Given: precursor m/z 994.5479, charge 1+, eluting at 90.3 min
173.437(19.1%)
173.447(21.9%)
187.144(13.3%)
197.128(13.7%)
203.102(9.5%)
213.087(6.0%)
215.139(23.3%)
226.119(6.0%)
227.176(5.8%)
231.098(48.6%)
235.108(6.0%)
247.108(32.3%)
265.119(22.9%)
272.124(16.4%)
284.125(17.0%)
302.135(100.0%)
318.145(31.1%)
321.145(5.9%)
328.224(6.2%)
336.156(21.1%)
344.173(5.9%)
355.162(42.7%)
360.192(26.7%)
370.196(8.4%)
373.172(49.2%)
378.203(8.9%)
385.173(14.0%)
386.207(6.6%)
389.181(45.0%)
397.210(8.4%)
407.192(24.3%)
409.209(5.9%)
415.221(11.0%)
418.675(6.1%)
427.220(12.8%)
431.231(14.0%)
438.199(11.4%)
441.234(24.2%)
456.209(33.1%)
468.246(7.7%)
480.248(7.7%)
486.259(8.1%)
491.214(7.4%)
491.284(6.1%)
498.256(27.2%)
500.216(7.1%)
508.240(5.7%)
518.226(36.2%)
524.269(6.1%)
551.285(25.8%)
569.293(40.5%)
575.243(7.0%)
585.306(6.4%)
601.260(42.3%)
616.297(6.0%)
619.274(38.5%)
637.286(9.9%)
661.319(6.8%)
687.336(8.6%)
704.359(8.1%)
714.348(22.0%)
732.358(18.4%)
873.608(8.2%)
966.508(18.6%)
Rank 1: TEAAYTLLL
Confidence in the match: high, 99%
Elemental formula: C46H75N9O15
Error: +2.4 ppm
Explained intensity: 43%
Backbone bonds with an ion: 4 of 8
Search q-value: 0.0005
Precursor neutral mass: 993.541 Da
Stretches of unproven order: T1-E2, Y5-T6
Fragment ions: b3 = 302.14, b4 = 373.17, b2 = 231.10, b4-18 = 355.16, b6-18 = 619.27, b5-18 = 518.23, AYT-18 internal = 318.15, YTL-18 internal = 360.19, AAYT internal = 407.19, AYT internal = 336.16, b7-18 = 732.36, EAA internal = 272.12, b6 = 637.29, a2 = 203.10, YTL internal = 378.20, TLL internal = 328.22, YTLL internal = 491.28, y2-18 = 227.18

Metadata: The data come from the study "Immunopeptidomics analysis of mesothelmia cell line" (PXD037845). The sample derives from Homo sapiens. Cryomilled cells lysed in IGEPAL buffer; HLA-I complexes captured with W6/32 antibody, eluted with 10% acetic acid, RP-HPLC fractionated into 48 fractions concatenated to 10; nanoLC C18 Orbitrap Fusion DDA, HCD, no enzyme. There was no protease digestion in this experiment. For these measurements the instrument was Orbitrap Fusion.